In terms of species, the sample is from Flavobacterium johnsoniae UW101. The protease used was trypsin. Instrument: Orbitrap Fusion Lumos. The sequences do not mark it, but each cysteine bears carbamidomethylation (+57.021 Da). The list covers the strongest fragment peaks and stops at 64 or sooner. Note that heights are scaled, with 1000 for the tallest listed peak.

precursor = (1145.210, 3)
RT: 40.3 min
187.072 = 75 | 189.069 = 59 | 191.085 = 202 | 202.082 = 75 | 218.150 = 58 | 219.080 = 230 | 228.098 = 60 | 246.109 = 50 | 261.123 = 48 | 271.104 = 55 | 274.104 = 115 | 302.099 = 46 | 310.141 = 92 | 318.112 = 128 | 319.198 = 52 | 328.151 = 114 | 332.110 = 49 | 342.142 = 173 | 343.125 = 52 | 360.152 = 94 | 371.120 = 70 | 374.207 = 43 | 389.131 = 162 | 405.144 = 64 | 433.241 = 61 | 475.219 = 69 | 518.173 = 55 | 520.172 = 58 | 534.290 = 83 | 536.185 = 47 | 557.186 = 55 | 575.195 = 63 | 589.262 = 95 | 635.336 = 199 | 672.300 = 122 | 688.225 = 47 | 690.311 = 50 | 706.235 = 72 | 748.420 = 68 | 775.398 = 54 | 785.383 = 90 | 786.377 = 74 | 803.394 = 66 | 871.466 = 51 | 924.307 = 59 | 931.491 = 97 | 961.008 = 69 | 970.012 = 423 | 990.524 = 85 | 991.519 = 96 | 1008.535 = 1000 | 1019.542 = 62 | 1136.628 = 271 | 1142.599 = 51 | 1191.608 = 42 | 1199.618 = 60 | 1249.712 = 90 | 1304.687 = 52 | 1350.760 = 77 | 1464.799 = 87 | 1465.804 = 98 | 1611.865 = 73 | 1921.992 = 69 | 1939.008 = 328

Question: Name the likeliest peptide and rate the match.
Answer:
  SMMGESDADINSSAVPTEFNTLKPYITTNTAK (99%)

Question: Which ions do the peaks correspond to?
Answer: internal-GE at 187.072, internal-MG at 189.069, a2 at 191.085, internal-NS at 202.082, y2 at 218.150, b2 at 219.080, internal-SSA-18 at 228.098, internal-SSA at 246.109, internal-PY at 261.123, internal-GES at 274.104, internal-DAD at 302.099, internal-PTE-18 at 310.141, internal-MGE at 318.112, y3 at 319.198, internal-PTE at 328.151, b3-18 at 332.110, internal-NSSA at 360.152, internal-PYI at 374.207, b4-18 at 389.131, internal-MGES at 405.144, y4 at 433.241, internal-PTEF at 475.219, b5-18 at 518.173, y5 at 534.290, b5 at 536.185, internal-PTEFN at 589.262, y6 at 635.336, internal-PTEFNT at 690.311, y7 at 748.420, b9 at 924.307, y17-18(2+) at 961.008, y17(2+) at 970.012, y9-18 at 990.524, y9-17 at 991.519, y9 at 1008.535, y18(2+) at 1019.542, y10 at 1136.628, y11 at 1249.712, y12 at 1350.760, y13 at 1464.799, y13 iso1 at 1465.804, y14 at 1611.865, y17-17 at 1921.992, y17 at 1939.008